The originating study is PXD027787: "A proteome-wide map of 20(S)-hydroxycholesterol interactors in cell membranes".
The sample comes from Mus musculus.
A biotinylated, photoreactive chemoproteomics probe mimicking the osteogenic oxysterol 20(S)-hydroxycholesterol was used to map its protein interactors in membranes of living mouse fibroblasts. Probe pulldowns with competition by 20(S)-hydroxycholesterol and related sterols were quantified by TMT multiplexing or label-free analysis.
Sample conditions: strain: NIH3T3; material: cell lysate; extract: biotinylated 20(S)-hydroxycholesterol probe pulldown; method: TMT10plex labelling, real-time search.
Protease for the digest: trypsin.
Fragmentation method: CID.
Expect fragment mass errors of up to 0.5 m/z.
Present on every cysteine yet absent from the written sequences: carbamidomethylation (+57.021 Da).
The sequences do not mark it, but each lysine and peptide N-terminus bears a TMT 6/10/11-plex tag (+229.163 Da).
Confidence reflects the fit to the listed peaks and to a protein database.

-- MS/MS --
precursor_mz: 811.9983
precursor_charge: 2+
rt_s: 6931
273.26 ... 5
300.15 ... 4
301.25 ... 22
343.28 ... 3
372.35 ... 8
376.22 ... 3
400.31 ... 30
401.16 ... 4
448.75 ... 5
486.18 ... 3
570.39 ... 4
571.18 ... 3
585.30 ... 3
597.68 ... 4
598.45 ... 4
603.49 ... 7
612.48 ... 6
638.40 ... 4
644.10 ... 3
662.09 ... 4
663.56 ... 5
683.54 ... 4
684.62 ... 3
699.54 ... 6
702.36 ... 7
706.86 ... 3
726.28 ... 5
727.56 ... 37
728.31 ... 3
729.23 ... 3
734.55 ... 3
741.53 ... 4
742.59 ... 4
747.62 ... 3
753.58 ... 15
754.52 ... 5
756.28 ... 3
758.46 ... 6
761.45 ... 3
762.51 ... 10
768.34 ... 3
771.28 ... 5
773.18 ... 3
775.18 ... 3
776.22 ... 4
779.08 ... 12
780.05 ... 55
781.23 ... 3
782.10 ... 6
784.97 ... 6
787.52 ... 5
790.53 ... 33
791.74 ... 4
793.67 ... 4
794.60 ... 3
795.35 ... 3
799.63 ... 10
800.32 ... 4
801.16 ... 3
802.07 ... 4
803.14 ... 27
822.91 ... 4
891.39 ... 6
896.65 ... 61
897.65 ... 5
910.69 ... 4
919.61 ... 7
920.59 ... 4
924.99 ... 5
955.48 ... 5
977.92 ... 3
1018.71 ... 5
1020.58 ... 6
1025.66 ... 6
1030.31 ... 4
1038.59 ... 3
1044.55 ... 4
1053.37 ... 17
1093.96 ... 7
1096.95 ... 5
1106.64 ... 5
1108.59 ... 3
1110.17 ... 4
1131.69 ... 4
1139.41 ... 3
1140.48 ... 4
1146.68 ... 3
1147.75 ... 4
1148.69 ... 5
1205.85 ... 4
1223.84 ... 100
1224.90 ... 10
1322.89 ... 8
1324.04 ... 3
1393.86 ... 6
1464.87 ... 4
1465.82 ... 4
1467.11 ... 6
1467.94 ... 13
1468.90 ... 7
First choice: AVPTEPPVQKV (firm)
PTMs: only the fixed ones
Calculated monoisotopic mass: 1621.9809 Da
Precursor mass error: +0.7 ppm
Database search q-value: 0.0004
Protein: Adenosine 3'-phospho 5'-phosphosulfate transporter 1 (Slc35b2, Q91ZN5)
Position in protein: 421-431
Protein's organism: Mus musculus
Precursor neutral mass: 1621.982 Da
Order taken from the database: P3-T4, P7-V8
Annotation: 273.26 [a_1], 301.25 [b_1], 372.35 [a_2], 400.31 [b_2], 401.16 [b_2 M+1], 570.39 [a_4], 598.45 [b_4], 603.49 [y_3], 699.54 [a_5], 727.56 [b_5], 753.58 [b_10++], 799.63 [y_5], 803.14 [precursor-H2O++], 896.65 [y_6], 897.65 [y_6 M+1], 1020.58 [b_8], 1025.66 [y_7], 1131.69 [b_9-NH3], 1148.69 [b_9], 1205.85 [y_9-H2O], 1223.84 [y_9], 1224.90 [y_9 M+1], 1322.89 [y_10], 1324.04 [y_10 M+1]